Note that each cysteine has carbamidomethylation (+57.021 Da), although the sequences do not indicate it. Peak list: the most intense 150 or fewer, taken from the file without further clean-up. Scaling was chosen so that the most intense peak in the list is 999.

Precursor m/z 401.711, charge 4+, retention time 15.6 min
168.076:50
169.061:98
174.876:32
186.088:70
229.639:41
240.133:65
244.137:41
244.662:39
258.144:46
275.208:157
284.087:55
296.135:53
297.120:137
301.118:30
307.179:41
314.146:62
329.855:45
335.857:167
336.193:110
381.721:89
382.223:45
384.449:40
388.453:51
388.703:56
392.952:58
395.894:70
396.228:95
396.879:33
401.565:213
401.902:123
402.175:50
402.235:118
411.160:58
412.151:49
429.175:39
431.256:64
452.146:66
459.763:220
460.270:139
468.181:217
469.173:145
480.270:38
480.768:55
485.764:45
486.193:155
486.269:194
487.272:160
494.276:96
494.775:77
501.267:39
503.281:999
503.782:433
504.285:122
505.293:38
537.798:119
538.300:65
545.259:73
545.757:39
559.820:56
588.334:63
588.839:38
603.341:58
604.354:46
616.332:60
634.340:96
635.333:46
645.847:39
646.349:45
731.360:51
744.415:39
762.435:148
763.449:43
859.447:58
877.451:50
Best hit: QGQDGLSGVKETEKK (0.99)
Formula: C66H114N20O26 | Theoretical neutral mass: 1602.8213 Da | Intensity explained: 64% | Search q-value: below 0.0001 | Precursor neutral mass: 1602.815 Da | Residues whose order the peaks leave open: Q1-G2, E11-E13
Peaks accounted for:
503.28 → y9++
503.78 → y9++ isotope
459.76 → y8++
468.18 → b5-H2O+
335.86 → y9+++
275.21 → y2+
486.19 → b5+
762.44 → y6+
469.17 → b5-NH3+
460.27 → y8++ isotope
297.12 → b3-NH3+
504.29 → y9++ 2nd isotope
336.19 → y9+++ isotope
169.06 → b2-NH3+
634.34 → y5+
494.28 → y9-H2O++
381.72 → y6++
494.78 → y9-H2O++ isotope
186.09 → b2+
240.13 → int(KE-H2O)
431.26 → y7++
588.33 → y11++
314.15 → b3+
616.33 → y5-H2O+
411.16 → b4-H2O+
559.82 → y10++
296.14 → b3-H2O+
168.08 → b2-H2O+
412.15 → b4-NH3+
258.14 → int(KE)
646.35 → y12++ isotope
382.22 → y6++ isotope
645.85 → y12++
429.18 → b4+
588.84 → y11++ isotope

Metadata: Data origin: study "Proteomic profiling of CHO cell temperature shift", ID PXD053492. Biological source: Cricetulus griseus. The sample: strain: CHO-K1 (monoclonal antibody producing); material: cells; medium: SFM-II; treatment: 37 °C (no shift). Enzyme: trypsin. MS/MS on Orbitrap Eclipse, fragmentation by HCD.